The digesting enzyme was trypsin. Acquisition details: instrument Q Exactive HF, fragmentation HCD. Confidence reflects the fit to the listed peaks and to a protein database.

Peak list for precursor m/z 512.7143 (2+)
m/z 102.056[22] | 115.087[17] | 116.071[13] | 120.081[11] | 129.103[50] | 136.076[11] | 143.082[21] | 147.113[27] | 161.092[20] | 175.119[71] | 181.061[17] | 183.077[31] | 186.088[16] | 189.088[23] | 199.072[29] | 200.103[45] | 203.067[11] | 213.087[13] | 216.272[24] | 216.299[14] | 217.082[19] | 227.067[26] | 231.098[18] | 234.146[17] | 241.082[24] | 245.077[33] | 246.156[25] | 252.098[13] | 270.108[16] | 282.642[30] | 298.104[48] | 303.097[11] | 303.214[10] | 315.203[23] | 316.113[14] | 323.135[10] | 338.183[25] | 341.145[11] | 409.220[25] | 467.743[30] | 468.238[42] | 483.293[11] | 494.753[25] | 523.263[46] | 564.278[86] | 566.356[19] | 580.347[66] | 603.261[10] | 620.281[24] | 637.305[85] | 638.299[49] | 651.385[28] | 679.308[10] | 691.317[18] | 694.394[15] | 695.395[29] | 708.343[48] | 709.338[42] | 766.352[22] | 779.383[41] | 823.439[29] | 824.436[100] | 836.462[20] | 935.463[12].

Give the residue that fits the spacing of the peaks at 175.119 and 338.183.
Gap: 163.064 | Match: tyrosine (Y) | Residue mass: 163.063

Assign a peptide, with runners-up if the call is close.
{"EESDPEYR": "almost certain"}

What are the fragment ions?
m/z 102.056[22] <a1> | 115.087[17] <?> | 116.071[13] <?> | 120.081[11] <?> | 129.103[50] <?> | 136.076[11] <immonium Y> | 143.082[21] <?> | 147.113[27] <?> | 161.092[20] <?> | 175.119[71] <y1> | 181.061[17] <?> | 183.077[31] <?> | 186.088[16] <?> | 189.088[23] <?> | 199.072[29] <?> | 200.103[45] <?> | 203.067[11] <?> | 213.087[13] <?> | 216.272[24] <?> | 216.299[14] <?> | 217.082[19] <?> | 227.067[26] <?> | 231.098[18] <a2> | 234.146[17] <?> | 241.082[24] <b2-H2O> | 245.077[33] <?> | 246.156[25] <?> | 252.098[13] <?> | 270.108[16] <?> | 282.642[30] <y4(2+)> | 298.104[48] <?> | 303.097[11] <?> | 303.214[10] <?> | 315.203[23] <?> | 316.113[14] <?> | 323.135[10] <?> | 338.183[25] <y2> | 341.145[11] <?> | 409.220[25] <?> | 467.743[30] <?> | 468.238[42] <?> | 483.293[11] <?> | 494.753[25] <?> | 523.263[46] <?> | 564.278[86] <y4> | 566.356[19] <?> | 580.347[66] <?> | 603.261[10] <?> | 620.281[24] <?> | 637.305[85] <?> | 638.299[49] <?> | 651.385[28] <?> | 679.308[10] <y5> | 691.317[18] <?> | 694.394[15] <?> | 695.395[29] <?> | 708.343[48] <?> | 709.338[42] <?> | 766.352[22] <?> | 779.383[41] <?> | 823.439[29] <?> | 824.436[100] <?> | 836.462[20] <?> | 935.463[12] <?>.
Apparently also in the isolation window: EDAANNYAR, charge 2, m/z 512.23; its peaks: 245.077 b2, 246.156 y2, 316.113 b3, 409.220 y3, 523.263 y4, 637.305 y5, 708.343 y6, 779.383 y7